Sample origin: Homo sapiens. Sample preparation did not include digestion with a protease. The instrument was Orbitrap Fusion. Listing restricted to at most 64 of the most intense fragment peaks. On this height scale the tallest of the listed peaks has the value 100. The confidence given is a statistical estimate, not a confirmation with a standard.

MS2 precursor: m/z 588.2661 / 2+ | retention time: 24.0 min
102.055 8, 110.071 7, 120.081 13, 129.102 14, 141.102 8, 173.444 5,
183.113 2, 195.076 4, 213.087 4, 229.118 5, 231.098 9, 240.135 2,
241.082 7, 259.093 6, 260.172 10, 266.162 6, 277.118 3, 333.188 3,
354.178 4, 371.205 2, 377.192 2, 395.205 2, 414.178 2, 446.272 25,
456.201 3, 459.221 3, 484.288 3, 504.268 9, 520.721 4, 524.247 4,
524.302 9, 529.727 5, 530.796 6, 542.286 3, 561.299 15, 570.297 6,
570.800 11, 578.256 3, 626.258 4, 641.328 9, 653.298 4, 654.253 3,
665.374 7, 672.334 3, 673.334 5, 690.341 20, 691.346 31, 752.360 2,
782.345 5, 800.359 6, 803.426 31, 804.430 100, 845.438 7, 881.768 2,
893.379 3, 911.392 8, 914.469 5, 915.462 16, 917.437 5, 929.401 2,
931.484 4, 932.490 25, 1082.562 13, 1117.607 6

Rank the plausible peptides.
EEFEHKEEV
Conf.: 99%

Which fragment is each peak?
102.055	a1
110.071	imm H
120.081	imm F
229.118	y2-H2O
231.098	a2
241.082	b2-H2O
259.093	b2
377.192	int(EHK-H2O)
395.205	int(EHK)
414.178	int(FEH)
456.201	b7-H2O++
459.221	y7++
504.268	y4
520.721	b8-H2O++
524.247	int(EHKE)
529.727	b8++
641.328	y5
654.253	b5-H2O
752.360	y6-H2O
782.345	b6-H2O
800.359	b6
911.392	b7-H2O
917.437	y7
929.401	b7